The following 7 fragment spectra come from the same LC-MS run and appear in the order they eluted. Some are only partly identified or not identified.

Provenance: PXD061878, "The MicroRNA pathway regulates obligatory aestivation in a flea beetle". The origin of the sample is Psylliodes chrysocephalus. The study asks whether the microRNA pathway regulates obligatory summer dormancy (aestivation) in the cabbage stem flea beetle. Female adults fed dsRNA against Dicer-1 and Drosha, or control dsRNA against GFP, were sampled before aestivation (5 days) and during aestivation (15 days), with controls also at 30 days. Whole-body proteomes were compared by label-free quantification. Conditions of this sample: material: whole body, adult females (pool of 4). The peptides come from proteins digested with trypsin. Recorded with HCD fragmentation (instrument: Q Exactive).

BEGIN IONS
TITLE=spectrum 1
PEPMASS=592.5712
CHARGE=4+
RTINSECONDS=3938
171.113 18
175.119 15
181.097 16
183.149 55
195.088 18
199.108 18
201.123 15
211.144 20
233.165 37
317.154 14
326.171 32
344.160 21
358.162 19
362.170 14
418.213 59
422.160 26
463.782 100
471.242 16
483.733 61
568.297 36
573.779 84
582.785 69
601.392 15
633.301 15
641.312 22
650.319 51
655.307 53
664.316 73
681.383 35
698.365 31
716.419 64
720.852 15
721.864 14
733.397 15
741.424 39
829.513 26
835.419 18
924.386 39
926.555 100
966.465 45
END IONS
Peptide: HGGVYLAHMPTYIPIDIQ[Deamidated]IVK as its M+1 isotope
Est. probability: 0.50
Other possibilities: n/a
Neutral mass: 2366.256 Da (M+1 peak)
Fragment annotation:
926.555,y8
463.782,y8++
573.779,b11-H2O++
664.316,b12++
582.785,b11++
716.419,y6
483.733,b9++
418.213,b8++
183.149,internal-IP-CO
655.307,b12-H2O++
966.465,b9
568.297,internal-PIDIQ[Deamidated]
681.383,internal-PIDIQ[Deamidated]I
326.171,internal-PID
698.365,b7
829.513,y7
344.160,internal-PTY-H2O
211.144,internal-IP
358.162,internal-DIQ[Deamidated]
171.113,internal-PT-CO
195.088,b2
835.419,b8
199.108,internal-PT
471.242,internal-IDIQ[Deamidated]
181.097,internal-PT-H2O
601.392,y5
720.852,b13++
362.170,internal-PTY

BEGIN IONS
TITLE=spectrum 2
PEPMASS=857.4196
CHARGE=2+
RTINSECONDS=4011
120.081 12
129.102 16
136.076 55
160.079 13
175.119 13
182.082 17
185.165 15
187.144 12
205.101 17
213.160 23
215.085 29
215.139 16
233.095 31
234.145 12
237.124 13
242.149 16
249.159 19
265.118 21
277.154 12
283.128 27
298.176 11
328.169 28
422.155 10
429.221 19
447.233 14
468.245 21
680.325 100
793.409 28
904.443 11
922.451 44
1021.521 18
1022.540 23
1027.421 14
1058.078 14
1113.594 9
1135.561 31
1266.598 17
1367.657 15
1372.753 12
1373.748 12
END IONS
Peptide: MTLTMNVELPDSFSK as its M+1 isotope
Est. probability: 0.99
Other possibilities: n/a
Neutral mass: 1712.825 Da (M+1 peak)
Fragment annotation:
680.325,y6
922.451,y8
233.095,b2
1135.561,y10
215.085,b2-H2O
793.409,y7
328.169,b3-H2O
468.245,y4
429.221,b4-H2O
1021.521,y9
1266.598,y11
205.101,a2
215.139,internal-TL
129.102,y1-H2O
1367.657,y12
234.145,y2
120.081,immonium F
187.144,internal-TL-CO
904.443,y8-H2O

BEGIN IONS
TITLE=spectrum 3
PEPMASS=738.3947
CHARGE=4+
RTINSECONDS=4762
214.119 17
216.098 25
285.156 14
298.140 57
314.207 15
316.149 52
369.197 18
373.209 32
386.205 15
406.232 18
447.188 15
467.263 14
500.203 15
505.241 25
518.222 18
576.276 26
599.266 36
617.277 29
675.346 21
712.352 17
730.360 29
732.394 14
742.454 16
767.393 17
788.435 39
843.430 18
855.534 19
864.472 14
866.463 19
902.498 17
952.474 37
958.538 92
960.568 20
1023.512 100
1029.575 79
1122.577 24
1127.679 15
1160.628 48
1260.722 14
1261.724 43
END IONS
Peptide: SAEETVIINTASILGINTVASQPAYSATK as its M+1 isotope
Est. probability: 0.85
Other possibilities: n/a
Neutral mass: 2949.550 Da (M+1 peak)
Fragment annotation:
1023.512,y10
952.474,y9
599.266,b6-H2O
373.209,internal-TASI
617.277,b6
730.360,b7
1122.577,y11
369.197,y7++
406.232,y4
712.352,b7-H2O
314.207,internal-TVI
386.205,internal-GINT
500.203,b5-H2O
285.156,internal-GIN

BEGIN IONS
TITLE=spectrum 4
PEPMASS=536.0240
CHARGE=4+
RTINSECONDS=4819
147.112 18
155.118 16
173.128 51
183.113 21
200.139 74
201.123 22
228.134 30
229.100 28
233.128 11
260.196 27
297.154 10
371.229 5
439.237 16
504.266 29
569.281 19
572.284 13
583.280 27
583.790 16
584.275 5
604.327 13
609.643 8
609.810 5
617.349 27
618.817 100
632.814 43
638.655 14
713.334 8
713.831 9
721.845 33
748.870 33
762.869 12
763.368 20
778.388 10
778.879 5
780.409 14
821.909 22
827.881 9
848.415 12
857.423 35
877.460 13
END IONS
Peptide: no confident match
Neutral mass: 2140.067 Da

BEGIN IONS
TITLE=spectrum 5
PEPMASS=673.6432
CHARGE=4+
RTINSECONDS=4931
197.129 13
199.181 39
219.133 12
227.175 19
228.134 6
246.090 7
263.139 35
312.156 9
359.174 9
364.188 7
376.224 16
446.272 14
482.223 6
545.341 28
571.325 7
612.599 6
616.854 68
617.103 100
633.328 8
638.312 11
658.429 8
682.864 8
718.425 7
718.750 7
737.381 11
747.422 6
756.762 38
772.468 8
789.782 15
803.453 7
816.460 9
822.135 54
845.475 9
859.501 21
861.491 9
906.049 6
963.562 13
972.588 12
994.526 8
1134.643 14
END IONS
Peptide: ILPVDNLDEAARLAVKLSNIVSLAR as its M+1 isotope
Est. probability: 0.95
Other possibilities: n/a
Neutral mass: 2690.544 Da (M+1 peak)
Fragment annotation:
617.103,y23++++ M+1
616.854,y23++++
822.135,y23+++
199.181,a2
756.762,y21+++
545.341,y5
859.501,y8
227.175,b2
789.782,y22+++
446.272,y4
1134.643,y21++
197.129,internal-PV
963.562,y18++
972.588,y9
312.156,internal-PVD
772.468,y7
658.429,y6
718.425,y20+++
906.049,y17++
228.134,internal-NL

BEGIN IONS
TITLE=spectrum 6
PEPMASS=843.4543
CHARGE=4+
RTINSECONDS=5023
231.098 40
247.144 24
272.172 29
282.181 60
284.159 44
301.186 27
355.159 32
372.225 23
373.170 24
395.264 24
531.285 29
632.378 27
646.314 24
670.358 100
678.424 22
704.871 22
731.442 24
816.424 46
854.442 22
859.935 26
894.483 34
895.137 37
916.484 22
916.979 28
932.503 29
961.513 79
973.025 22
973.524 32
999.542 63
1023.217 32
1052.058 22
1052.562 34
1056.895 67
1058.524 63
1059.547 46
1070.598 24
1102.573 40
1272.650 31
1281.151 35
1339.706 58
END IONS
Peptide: LTSLPIALPEMTSALLFYHNSPNQVFIAGPK as its M+1 isotope
Est. probability: 0.90
Other possibilities: n/a
Neutral mass: 3369.788 Da (M+1 peak)
Fragment annotation:
999.542,y18-H2O++
282.181,internal-PIA
284.159,b3-H2O
1102.573,y20++
1281.151,y23++
1052.562,y29+++
973.524,y17++ M+1
1272.650,y23-NH3++
916.979,y16++ M+1
632.378,y6
301.186,y3
859.935,y15++
731.442,y7
395.264,internal-LPIA
1070.598,y10
372.225,y4
854.442,y23+++
916.484,y16++
1052.058,y19++
704.871,y13++
678.424,b7-H2O
973.025,y17++

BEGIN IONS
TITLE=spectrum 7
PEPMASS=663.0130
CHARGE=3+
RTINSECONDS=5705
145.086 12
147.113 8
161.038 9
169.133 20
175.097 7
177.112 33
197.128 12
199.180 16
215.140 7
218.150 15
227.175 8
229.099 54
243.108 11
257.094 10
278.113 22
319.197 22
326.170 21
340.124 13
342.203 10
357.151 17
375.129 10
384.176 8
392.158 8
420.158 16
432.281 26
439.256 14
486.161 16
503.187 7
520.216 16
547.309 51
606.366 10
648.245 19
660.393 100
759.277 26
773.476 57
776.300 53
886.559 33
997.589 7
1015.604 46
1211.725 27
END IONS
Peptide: C[Pyro-carbamidomethyl]IYNNQPVELLLDLTAK
Est. probability: 0.75
Other possibilities: n/a
Neutral mass: 1986.017 Da
Fragment annotation:
660.393,y6
773.476,y7
229.099,a2
776.300,b6
547.309,y5
1015.604,y9
886.559,y8
1211.725,y11
432.281,y4
759.277,b6-NH3
278.113,internal-YN
319.197,y3
326.170,internal-PVE
169.133,internal-PV-CO
648.245,b5
357.151,internal-NNQ
199.180,internal-LL-CO
520.216,internal-YNNQ
420.158,b3
218.150,y2
439.256,internal-PVEL
197.128,internal-PV
243.108,internal-NQ
342.203,internal-VEL
257.094,b2
606.366,y11++
147.113,y1
392.158,internal-YNN
227.175,internal-LL
997.589,y9-H2O
215.140,internal-LT